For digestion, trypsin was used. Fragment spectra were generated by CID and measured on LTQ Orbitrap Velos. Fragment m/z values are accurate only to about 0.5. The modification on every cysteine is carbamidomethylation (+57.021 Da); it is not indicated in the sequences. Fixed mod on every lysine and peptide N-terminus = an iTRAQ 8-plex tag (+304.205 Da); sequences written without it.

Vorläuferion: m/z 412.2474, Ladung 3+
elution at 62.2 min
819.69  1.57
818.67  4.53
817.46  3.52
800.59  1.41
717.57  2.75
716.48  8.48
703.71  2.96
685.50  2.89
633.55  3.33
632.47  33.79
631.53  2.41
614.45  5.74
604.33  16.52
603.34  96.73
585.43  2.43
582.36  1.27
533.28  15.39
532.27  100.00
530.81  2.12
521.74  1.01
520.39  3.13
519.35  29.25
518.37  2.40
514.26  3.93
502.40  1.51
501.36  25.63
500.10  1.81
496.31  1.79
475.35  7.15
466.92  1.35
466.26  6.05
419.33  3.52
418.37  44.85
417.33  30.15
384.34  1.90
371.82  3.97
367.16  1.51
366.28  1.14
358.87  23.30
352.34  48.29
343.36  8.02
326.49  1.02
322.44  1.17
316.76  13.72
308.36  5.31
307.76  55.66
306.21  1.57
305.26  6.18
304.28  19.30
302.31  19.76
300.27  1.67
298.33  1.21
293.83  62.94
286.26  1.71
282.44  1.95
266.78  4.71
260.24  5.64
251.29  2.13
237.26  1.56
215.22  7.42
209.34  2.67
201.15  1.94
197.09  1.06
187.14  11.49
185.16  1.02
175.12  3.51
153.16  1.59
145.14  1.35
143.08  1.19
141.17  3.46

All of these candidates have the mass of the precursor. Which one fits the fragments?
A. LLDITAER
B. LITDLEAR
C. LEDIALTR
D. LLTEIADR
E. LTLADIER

E = LTLADIER.

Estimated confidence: 99%
Peak identities:
175.12,y1
209.34,y3++
266.78,y4++
302.31,y5++
304.28,y2
316.76,b3++
343.36,b4-H2O++
352.34,b4++
358.87,y6++
417.33,y3
418.37,b1
419.33,b1 13C
466.26,b6++
501.36,b2-H2O
502.40,b2-H2O 13C
514.26,y4-H2O
519.35,b2
520.39,b2 13C
530.81,b7++
532.27,y4
533.28,y4 13C
603.34,y5
604.33,y5 13C
614.45,b3-H2O
632.47,b3
633.55,b3 13C
685.50,b4-H2O
716.48,y6
717.57,y6 13C
817.46,y7
818.67,b5
819.69,b5 13C